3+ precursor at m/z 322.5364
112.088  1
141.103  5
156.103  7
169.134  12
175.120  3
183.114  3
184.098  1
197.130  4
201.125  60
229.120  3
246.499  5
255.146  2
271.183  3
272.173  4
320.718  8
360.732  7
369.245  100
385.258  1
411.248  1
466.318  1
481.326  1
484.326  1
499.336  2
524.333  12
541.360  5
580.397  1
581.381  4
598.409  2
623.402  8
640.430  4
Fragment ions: 112.088 -> immonium R-NH3 | 169.134 -> PV-CO internal | 175.120 -> y1 | 197.130 -> PV internal | 201.125 -> a2 | 229.120 -> b2 | 246.499 -> y6+++ | 255.146 -> y2-NH3 | 271.183 -> y4++ | 272.173 -> y2 | 320.718 -> y5++ | 360.732 -> y6-NH3++ | 369.245 -> y6++ | 411.248 -> y3-NH3 | 466.318 -> PVLR internal | 524.333 -> y4-NH3 | 541.360 -> y4 | 623.402 -> y5-NH3 | 640.430 -> y5
What it could be: {"DIPVLRPR": "secure, 99%"}
Modifications: none
Formula: C43H76N14O11
Monoisotopic mass: 964.5818 Da
Error: +5.8 ppm
Share of listed intensity explained: 90%
Protein: rRNA methyltransferase 1, mitochondrial (MRM1, Q6IN84)
Organism: Homo sapiens
Residues the ladder does not order: D1-I2, L5-R6

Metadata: The biological source of the sample is Homo sapiens. Proteins were digested with trypsin. Precursor fragmentation: HCD.